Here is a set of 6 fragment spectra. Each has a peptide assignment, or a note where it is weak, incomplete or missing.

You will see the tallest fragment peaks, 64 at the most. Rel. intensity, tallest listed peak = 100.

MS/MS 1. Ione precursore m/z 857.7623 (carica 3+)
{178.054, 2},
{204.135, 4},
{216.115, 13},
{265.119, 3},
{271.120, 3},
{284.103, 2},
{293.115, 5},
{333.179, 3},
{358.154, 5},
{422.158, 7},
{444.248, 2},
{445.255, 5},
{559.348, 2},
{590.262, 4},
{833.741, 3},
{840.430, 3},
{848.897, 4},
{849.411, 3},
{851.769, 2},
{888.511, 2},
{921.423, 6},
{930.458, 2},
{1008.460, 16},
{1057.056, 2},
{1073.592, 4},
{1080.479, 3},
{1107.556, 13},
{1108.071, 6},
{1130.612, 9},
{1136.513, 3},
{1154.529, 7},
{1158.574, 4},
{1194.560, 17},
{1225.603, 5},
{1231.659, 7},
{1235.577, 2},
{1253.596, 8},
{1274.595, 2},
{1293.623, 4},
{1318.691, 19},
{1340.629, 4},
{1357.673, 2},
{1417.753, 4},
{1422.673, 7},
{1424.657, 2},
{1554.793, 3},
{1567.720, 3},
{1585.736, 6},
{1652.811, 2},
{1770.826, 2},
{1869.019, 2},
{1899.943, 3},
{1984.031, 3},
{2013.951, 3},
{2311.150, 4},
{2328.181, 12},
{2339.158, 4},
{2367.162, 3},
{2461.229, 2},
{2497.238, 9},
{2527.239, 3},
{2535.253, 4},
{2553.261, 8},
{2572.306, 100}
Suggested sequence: (cam)-WNTEDKVSHVSTGGGASLELLEGK, 0.85
Labelled peaks:
m/z 204.14: y2
m/z 216.12: a1
m/z 333.18: y3
m/z 358.15: b2
m/z 559.35: y5
m/z 851.77: precursor-H2O 3+
m/z 888.51: y8
m/z 1057.06: y21 2+
m/z 1073.59: y11
m/z 1130.61: y12
m/z 1136.51: b9-H2O
m/z 1154.53: b9
m/z 1225.60: a10
m/z 1231.66: y13
m/z 1235.58: b10-H2O
m/z 1253.60: b10
m/z 1318.69: y14
m/z 1340.63: b11
m/z 1417.75: y15
m/z 1424.66: b12-NH3
m/z 1770.83: b17
m/z 1869.02: y19
m/z 1984.03: y20
m/z 2311.15: y23-NH3
m/z 2328.18: y23

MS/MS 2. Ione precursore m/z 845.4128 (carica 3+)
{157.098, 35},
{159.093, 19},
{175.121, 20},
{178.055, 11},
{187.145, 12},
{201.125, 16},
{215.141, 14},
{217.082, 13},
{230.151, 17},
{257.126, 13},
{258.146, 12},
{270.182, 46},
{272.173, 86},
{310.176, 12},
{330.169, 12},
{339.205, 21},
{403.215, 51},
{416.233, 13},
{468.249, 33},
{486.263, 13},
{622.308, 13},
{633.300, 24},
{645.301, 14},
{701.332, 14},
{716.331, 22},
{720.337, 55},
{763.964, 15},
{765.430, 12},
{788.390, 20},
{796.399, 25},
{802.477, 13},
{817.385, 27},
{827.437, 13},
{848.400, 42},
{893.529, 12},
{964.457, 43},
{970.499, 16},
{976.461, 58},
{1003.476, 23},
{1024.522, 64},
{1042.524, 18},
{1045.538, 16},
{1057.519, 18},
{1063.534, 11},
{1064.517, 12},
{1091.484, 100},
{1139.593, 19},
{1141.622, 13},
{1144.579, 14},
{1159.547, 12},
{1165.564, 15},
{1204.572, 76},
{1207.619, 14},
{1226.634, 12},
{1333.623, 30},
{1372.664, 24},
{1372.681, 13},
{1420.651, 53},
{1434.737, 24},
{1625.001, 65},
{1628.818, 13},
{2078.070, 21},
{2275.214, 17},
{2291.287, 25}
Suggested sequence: SLGISPFH(cam)EFAEVVFTANDSGPR, 0.45; else SLGISPFHE(cam)FAEVVFTANDSGPR, 0.15; else (cam)-SLGISPFHEFAEVVFTANDSGPR, 0.05
Positional isomers that this scan does not fully resolve.
Labelled peaks, taking the likeliest candidate:
m/z 175.12: y1
m/z 201.13: b2
m/z 230.15: a3
m/z 257.13: y5-H2O 2+
m/z 258.15: b3
m/z 272.17: y2
m/z 416.23: y4
m/z 622.31: b11 2+
m/z 645.30: y6
m/z 716.33: y7
m/z 817.39: y8
m/z 964.46: y9
m/z 1063.53: y10
m/z 1144.58: y11-H2O
m/z 1372.66: b12

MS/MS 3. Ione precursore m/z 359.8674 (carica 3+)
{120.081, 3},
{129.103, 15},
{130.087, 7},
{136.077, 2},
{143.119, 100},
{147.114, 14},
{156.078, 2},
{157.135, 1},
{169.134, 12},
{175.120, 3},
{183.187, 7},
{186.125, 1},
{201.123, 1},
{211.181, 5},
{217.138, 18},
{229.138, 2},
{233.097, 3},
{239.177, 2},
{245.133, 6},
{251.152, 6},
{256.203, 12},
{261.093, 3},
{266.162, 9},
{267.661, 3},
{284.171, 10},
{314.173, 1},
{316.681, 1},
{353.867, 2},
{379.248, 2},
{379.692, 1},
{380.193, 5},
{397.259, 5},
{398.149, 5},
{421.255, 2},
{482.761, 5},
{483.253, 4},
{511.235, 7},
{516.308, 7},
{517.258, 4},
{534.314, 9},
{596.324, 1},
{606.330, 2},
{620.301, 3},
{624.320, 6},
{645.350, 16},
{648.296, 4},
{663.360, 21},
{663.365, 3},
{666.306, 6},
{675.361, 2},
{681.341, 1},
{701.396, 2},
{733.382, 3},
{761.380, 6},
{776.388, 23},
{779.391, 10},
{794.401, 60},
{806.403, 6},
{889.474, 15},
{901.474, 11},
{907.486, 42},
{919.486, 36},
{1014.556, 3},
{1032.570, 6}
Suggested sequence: (cam)-ILMEHIHK, 0.70
Labelled peaks:
m/z 129.10: y1-H2O
m/z 130.09: y1-NH3
m/z 143.12: a1
m/z 147.11: y1
m/z 217.14: internal-LM-CO
m/z 233.10: internal-ME-CO
m/z 245.13: internal-LM
m/z 251.15: internal-HI
m/z 256.20: a2
m/z 261.09: internal-ME
m/z 266.16: y2-H2O
m/z 267.66: y4 2+
m/z 284.17: y2
m/z 353.87: precursor-H2O 3+
m/z 379.25: y3-H2O
m/z 380.19: internal-EHI
m/z 397.26: y3
m/z 398.15: internal-MEH
m/z 511.24: internal-LMEH
m/z 516.31: y4-H2O
m/z 517.26: internal-EHIH
m/z 534.31: y4
m/z 645.35: y5-H2O
m/z 663.36: y5
m/z 681.34: b5
m/z 776.39: y6-H2O
m/z 794.40: y6
m/z 889.47: y7-H2O
m/z 907.49: y7

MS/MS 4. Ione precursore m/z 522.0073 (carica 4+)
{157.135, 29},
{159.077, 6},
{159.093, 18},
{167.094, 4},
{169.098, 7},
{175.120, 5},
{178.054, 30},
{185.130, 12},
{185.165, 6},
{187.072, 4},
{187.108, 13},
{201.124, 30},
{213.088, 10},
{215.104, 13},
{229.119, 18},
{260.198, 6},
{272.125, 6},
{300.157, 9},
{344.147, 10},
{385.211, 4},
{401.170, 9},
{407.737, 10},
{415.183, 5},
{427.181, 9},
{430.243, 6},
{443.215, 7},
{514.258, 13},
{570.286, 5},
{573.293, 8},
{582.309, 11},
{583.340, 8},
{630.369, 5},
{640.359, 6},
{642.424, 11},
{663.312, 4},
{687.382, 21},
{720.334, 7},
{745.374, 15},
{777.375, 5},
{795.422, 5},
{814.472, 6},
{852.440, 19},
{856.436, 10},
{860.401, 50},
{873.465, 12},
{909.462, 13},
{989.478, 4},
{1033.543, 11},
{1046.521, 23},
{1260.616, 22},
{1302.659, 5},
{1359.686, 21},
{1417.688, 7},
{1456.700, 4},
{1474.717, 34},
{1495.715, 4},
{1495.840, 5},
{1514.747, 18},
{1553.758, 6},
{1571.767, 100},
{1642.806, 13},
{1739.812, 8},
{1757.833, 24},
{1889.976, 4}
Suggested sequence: VDIDAPDVDVHGPDWH(cam)LK, 0.45; else VDIDAPDVDVH(cam)GPDWHLK, 0.15; else VDIDAPDVDVHGPD(cam)WHLK, 0.10
Positional isomers that this scan does not fully resolve.
Labelled peaks, taking the likeliest candidate:
m/z 159.08: internal-DA-CO
m/z 159.09: immonium W
m/z 169.10: internal-AP
m/z 187.07: internal-DA
m/z 187.11: a2
m/z 201.12: internal-DI-CO
m/z 213.09: internal-PD
m/z 215.10: b2
m/z 229.12: internal-DI
m/z 260.20: y2
m/z 300.16: internal-IDA
m/z 344.15: internal-DID
m/z 415.18: internal-DIDA
m/z 427.18: internal-PDVD
m/z 443.22: b4
m/z 514.26: b5
m/z 573.29: y9 2+
m/z 640.36: y4
m/z 663.31: internal-PDVDVH
m/z 777.38: y13-H2O 2+
m/z 852.44: y6
m/z 909.46: y7
m/z 1046.52: y8
m/z 1260.62: y10
m/z 1359.69: y11
m/z 1456.70: y12-H2O
m/z 1474.72: y12
m/z 1553.76: y13-H2O
m/z 1571.77: y13
m/z 1642.81: y14
m/z 1739.81: y15-H2O
m/z 1757.83: y15

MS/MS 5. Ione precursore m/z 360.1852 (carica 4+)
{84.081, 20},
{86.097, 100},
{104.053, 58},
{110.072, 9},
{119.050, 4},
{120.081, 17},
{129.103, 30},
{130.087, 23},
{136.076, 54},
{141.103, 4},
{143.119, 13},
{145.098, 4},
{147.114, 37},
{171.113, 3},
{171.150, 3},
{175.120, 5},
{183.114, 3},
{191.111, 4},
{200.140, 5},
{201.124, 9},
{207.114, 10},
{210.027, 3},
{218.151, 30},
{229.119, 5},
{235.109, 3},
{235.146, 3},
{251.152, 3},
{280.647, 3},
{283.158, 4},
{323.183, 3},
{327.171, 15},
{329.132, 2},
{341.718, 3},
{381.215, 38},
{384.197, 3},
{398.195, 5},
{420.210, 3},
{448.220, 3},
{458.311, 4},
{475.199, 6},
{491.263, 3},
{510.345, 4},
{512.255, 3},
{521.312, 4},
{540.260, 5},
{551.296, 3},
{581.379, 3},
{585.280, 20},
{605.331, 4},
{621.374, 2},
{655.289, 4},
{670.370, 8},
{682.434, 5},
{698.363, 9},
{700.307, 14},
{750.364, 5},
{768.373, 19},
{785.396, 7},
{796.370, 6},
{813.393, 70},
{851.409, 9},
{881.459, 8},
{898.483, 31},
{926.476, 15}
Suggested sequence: (cam)-LDHKFDLMYAK, 0.60; else LDHK(cam)FDLMYAK, 0.10; else LDH(cam)KFDLMYAK, 0.05
Positional isomers that this scan does not fully resolve.
Labelled peaks, taking the likeliest candidate:
m/z 84.08: immonium K-NH3
m/z 86.10: immonium L/I
m/z 104.05: immonium M
m/z 110.07: immonium H
m/z 120.08: immonium F
m/z 129.10: y1-H2O
m/z 130.09: y1-NH3
m/z 136.08: immonium Y
m/z 143.12: a1
m/z 147.11: y1
m/z 171.11: b1
m/z 191.11: y3 2+
m/z 200.14: y2-H2O
m/z 201.12: y2-NH3
m/z 207.11: internal-YA-CO
m/z 218.15: y2
m/z 229.12: internal-DL
m/z 235.11: internal-YA
m/z 381.22: y3
m/z 398.20: b6-H2O 2+
m/z 512.26: y4
m/z 551.30: b4
m/z 670.37: a5
m/z 698.36: b5
m/z 785.40: a6
m/z 796.37: b6-NH3
m/z 813.39: b6
m/z 898.48: a7
m/z 926.48: b7

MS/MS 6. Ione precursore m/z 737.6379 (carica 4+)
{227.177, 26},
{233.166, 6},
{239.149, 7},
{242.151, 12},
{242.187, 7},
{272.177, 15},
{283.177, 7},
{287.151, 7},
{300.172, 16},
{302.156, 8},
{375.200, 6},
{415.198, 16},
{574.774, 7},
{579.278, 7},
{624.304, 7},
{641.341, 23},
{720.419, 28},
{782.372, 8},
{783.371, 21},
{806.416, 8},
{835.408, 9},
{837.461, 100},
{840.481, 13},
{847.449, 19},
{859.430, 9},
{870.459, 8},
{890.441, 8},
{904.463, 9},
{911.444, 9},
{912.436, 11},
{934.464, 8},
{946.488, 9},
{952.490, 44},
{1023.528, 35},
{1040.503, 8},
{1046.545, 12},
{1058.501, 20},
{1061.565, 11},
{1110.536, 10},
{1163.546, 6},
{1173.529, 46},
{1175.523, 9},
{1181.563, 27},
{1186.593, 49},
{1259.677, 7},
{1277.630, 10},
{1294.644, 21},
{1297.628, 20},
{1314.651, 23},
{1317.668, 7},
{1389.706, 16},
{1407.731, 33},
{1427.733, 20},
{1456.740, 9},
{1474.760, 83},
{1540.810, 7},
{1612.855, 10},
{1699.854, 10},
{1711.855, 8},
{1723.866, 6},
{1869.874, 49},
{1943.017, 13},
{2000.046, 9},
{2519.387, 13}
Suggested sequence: IITFTKN(deam)NQFQALLQYADPVSAQHAK, 0.45; else IITFTKNN(deam)QFQALLQYADPVSAQHAK, 0.45
Positional isomers that this scan does not fully resolve.
Labelled peaks, taking the likeliest candidate:
m/z 227.18: b2
m/z 624.30: y6-NH3
m/z 641.34: y6
m/z 837.46: y8
m/z 870.46: y16 2+
m/z 952.49: y9
m/z 1023.53: y10
m/z 1061.57: b9
m/z 1186.59: y11
m/z 1297.63: y12-NH3
m/z 1314.65: y12
m/z 1389.71: b12-H2O
m/z 1407.73: b12
m/z 1427.73: y13
m/z 1540.81: y14

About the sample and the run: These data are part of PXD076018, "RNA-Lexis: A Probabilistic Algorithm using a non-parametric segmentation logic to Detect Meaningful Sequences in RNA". The analysed material came from Homo sapiens. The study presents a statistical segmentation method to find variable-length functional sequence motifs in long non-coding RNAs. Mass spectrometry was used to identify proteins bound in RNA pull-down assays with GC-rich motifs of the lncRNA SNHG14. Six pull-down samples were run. Proteins were digested with trypsin. What were the spectra measured on? Orbitrap Exploris 480. Where isotope peaks gave a fragment's charge, it was converted to its singly charged m/z.